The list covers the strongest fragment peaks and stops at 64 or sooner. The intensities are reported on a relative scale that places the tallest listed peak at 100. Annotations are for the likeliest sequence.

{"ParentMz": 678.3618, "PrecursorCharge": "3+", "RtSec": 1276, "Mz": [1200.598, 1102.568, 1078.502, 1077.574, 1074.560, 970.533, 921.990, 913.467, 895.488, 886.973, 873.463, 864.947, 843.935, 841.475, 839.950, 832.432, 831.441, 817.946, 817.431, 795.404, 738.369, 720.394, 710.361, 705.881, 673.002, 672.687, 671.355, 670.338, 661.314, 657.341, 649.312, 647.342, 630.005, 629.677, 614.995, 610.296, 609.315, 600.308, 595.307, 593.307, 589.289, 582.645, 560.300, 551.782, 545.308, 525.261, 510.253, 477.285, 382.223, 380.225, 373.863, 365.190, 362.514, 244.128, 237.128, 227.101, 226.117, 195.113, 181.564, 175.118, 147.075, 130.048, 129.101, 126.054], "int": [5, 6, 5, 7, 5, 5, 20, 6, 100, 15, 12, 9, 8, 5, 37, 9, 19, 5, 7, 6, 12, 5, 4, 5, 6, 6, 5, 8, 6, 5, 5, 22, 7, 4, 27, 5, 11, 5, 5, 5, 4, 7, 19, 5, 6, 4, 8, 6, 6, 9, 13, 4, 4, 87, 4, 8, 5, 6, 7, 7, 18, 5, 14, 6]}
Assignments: 147.075 y1 +Q | 244.128 y2 +P | 720.394 y7 | 382.223 b3 +RPQ | 610.296 b6 +GGN | 738.369 b7 +Q | 560.300 b10²⁺ +PQR | 657.341 b12²⁺ +PP | 705.881 b13²⁺ +P | 831.441 b16²⁺ +PPG | 895.488 b17²⁺ +K | 130.048 y1-NH3 | 227.101 y2-NH3 | 365.190 b3-NH3 | 1102.568 b10-NH3 | 551.782 b10-NH3²⁺ | 600.308 b11-NH3²⁺ | 886.973 b17-NH3²⁺ | 672.687 parent-NH3³⁺ | 195.113 internal PP | 477.285 internal PPPGK
First choice: RPQGGNQPQRPPPPPGKPQ, probability 99%
Molecular formula: C88H141N31O25
Theoretical neutral mass: 2032.0715 Da
Precursor mass error: -3.9 ppm
Explained intensity: 49%
Bond coverage: 9 of 18
Taxon: Homo sapiens
Order not shown by the fragments: R1-Q3, G4-N6, P8-R10, P14-G16

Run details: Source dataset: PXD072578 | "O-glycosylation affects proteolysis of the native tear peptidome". Source organism: Homo sapiens. The sample: material: tear fluid; extract: endogenous peptides (10 kDa filtrate). Digestion enzyme: none used. For these measurements the instrument was Orbitrap Eclipse and fragmentation was done by HCD.